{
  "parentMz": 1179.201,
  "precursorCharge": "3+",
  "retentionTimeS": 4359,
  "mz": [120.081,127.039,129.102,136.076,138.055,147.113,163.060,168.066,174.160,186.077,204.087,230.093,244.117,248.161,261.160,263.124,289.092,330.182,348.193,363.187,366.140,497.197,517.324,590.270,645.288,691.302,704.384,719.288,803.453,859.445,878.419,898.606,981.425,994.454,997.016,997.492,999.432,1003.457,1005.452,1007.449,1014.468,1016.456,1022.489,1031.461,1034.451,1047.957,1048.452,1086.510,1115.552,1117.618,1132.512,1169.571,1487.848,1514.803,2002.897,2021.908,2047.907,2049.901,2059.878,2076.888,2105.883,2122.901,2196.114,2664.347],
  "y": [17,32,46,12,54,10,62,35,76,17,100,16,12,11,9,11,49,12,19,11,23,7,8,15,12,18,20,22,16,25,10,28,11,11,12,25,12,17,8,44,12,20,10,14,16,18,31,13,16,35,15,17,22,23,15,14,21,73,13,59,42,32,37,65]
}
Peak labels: 147.113 (y1) | 248.161 (y2) | 363.187 (y3) | 704.384 (y6) | 803.453 (y7) | 1117.618 (y10) | 1514.803 (y14) | 261.160 (b2) | 348.193 (b3) | 129.102 (y1-H2O) | 330.182 (b3-H2O) | 138.055 (HexNAc fragment oxonium) | 168.066 (HexNAc-2H2O oxonium) | 186.077 (HexNAc-H2O oxonium) | 204.087 (HexNAc oxonium) | 366.140 (HexHexNAc oxonium) | 997.016 (Y0(2+)) | 2196.114 (Y1) | 120.081 (immonium F)
Putative peptide: FISMPSNVSNIVDLLDTK carrying about 1541 Da of N-glycan of unsettled composition, taking the precursor as the M+2 isotope peak, 0.90
Neutral mass: 3534.581 Da

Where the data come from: Proteins were proteolysed with trypsin.